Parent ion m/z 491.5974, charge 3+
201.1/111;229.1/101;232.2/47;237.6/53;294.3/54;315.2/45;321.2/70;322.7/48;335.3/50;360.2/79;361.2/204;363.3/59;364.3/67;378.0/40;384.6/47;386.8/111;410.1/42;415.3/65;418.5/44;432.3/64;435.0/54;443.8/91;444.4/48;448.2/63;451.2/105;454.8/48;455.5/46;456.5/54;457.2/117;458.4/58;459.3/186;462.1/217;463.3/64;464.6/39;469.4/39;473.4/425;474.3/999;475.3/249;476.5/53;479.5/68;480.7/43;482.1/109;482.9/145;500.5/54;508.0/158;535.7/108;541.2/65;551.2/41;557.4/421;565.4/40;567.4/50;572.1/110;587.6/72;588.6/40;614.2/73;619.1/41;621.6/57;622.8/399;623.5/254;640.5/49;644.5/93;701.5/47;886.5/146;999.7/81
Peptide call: DLMVLEQGIIEGR
Probability: 99%
Lower-ranked matches: none close
PTMs: none; Molecular formula: C63H109N17O21S; Calculated mass: 1471.7705 Da; Precursor mass error: -0.1 ppm; Bond coverage: 10 of 12; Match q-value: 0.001; Measured neutral mass: 1471.770 Da; Order not shown by the fragments: D1-L2, G12-R13
Ion assignments:
201.1/111 a(2);229.1/101 b(2);232.2/47 y(2);237.6/53 ?;294.3/54 y(5)++;315.2/45 ?;321.2/70 ?;322.7/48 y(6)++;335.3/50 ?;360.2/79 b(3);361.2/204 y(3);363.3/59 ?;364.3/67 ?;378.0/40 ?;384.6/47 ?;386.8/111 y(7)++;410.1/42 ?;415.3/65 b(7)++;418.5/44 ?;432.3/64 ?;435.0/54 ?;443.8/91 b(8)++;444.4/48 ?;448.2/63 ?;451.2/105 y(8)++;454.8/48 ?;455.5/46 ?;456.5/54 ?;457.2/117 y(4)-NH3;458.4/58 ?;459.3/186 b(4);462.1/217 ?;463.3/64 ?;464.6/39 ?;469.4/39 ?;473.4/425 ?;474.3/999 y(4);475.3/249 y(4) M+1;476.5/53 ?;479.5/68 ?;480.7/43 ?;482.1/109 ?;482.9/145 ?;500.5/54 b(9)++;508.0/158 y(9)++;535.7/108 ?;541.2/65 ?;551.2/41 ?;557.4/421 y(10)++;565.4/40 ?;567.4/50 ?;572.1/110 ?;587.6/72 ?;588.6/40 ?;614.2/73 ?;619.1/41 ?;621.6/57 ?;622.8/399 y(11)++;623.5/254 ?;640.5/49 ?;644.5/93 y(6);701.5/47 b(6);886.5/146 b(8);999.7/81 b(9)

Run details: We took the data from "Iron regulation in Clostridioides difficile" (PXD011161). Sample organism: Clostridioides difficile 050-P50-2011. Cells lysed by sonication in urea/thiourea/CHAPS buffer, acetone precipitation, SDS-PAGE with lanes cut into 10 slices, in-gel trypsin digestion; nanoLC (self-packed C18, 80 min acetic acid/acetonitrile gradient) on an Orbitrap Elite. Conditions of this sample: material: cells (cytoplasmic proteome); genotype: wild type; treatment: low iron; dose: 0.2 µM iron; time: exponential growth phase; medium: Clostridium difficile minimal medium (CDMM). Protease for the digest: trypsin. Acquisition details: instrument LTQ Orbitrap Elite, fragmentation CID. Fragment m/z values are accurate only to about 0.5.